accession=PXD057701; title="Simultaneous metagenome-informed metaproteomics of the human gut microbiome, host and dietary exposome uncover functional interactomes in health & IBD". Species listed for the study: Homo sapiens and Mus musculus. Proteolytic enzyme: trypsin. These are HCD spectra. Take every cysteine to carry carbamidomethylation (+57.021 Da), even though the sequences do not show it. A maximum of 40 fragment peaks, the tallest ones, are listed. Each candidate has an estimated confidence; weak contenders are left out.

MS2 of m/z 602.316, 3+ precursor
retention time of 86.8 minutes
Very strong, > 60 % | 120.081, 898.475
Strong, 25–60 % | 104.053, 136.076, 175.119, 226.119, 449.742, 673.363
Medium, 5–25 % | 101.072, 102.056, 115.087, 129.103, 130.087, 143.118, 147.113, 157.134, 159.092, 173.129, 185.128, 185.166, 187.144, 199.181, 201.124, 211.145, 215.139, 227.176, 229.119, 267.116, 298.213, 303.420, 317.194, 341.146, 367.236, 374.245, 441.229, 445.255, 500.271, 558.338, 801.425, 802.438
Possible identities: {"MYDSLLALPQDLQAAR": "90%"}
Modifications: none | Elemental formula: C79H129N21O25S | Calculated mass: 1803.9189 Da | Bonds covered: 7 of 15 | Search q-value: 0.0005 | Source protein: Claudin-3 (Cldn3, Q9Z0G9) | Residues: 65-80 | Observed mass: 1803.926 Da | Order not fixed by the main ion series: M1-L8
Interpreted peaks: y1 175.119; y3 317.194; y4 445.255; y5 558.338; y6 673.363; y7 801.425; y8 898.475; y8^2 449.742; y8-NH3^2 441.229; a2 267.116; internal LA-CO 157.134; internal SL-CO 173.129; internal LA 185.128; internal LL-CO 199.181; internal SL 201.124; internal LP 211.145; internal PQ 226.119; internal LL 227.176; internal DL 229.119; internal LLA 298.213; internal PQD 341.146; imm(Q) 101.072; imm(M) 104.053; imm(Y) 136.076